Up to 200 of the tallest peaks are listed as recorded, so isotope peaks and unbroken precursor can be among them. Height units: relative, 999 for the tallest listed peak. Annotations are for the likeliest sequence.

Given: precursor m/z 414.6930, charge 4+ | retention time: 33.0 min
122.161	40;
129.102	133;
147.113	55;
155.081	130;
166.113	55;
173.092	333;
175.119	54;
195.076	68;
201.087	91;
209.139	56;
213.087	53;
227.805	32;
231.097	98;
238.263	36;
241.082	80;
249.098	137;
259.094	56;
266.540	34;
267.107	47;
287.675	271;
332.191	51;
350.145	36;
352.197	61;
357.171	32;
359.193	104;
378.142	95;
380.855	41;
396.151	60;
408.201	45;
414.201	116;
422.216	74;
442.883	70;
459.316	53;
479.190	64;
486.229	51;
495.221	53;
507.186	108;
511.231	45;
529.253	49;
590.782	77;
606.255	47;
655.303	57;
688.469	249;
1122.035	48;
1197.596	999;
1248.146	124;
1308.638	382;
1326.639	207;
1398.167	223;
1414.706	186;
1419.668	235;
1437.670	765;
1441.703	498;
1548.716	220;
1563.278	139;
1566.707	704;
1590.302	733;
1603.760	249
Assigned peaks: y_1 = 147.11, y_3 = 459.32, y_4++ = 287.68, y_5++ = 352.20, y_9 = 1197.60, y_10 = 1326.64, y_10+++ = 442.88, b_2 = 201.09, y_1-H2O = 129.10, y_6-NH3++ = 408.20, y_10-H2O = 1308.64, y_11-H2O = 1437.67, y_12-H2O = 1566.71, a_2 = 173.09, internal EE-CO = 231.10, internal EE-H2O = 241.08, internal EH-H2O = 249.10, internal EE = 259.09, internal EH = 267.11, internal EEH-H2O = 378.14, internal EEH = 396.15, internal EEHV = 495.22
Sequence: AEEEHVEEEDRRK, fairly high
Modified residues: none | Share of listed intensity explained: 52% | Bond coverage: 7 of 12

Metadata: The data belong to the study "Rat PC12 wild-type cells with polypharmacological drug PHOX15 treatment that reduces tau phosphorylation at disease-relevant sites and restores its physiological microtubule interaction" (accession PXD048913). The sample is from Rattus norvegicus. The sample was digested using trypsin. Instrument = Q Exactive.